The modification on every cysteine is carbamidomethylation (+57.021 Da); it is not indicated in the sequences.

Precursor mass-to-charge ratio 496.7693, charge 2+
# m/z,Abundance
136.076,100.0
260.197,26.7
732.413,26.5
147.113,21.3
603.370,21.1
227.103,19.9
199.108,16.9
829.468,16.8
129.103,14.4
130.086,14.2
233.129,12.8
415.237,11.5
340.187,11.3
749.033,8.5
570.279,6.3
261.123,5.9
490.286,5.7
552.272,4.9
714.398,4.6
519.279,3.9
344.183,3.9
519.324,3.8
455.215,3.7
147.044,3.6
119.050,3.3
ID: YPELTELK, 99%
Modified residues: none
Chemical formula: C46H73N9O15
Theoretical neutral mass: 991.5226 Da
Error: +1.4 ppm
Bond coverage: 6 of 7
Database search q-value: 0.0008
Order not shown by the fragments: T5-E6
Ion assignments: 129.103 y1-H2O, 130.086 y1-NH3, 136.076 immonium Y, 147.113 y1, 199.108 internal PE-CO, 227.103 internal PE, 233.129 a2, 260.197 y2, 261.123 b2, 340.187 internal PEL, 344.183 internal ELT, 415.237 y7(2+), 490.286 y4, 570.279 internal PELTE, 603.370 y5, 714.398 y6-H2O, 732.413 y6, 829.468 y7

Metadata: Organism(s): Macrostomum lignano. Sample details: strain: DV1; material: tail tissue; extract: deglycosylated. Protein digestion was performed with trypsin. The instrument in this experiment was Q Exactive; ions were fragmented by HCD.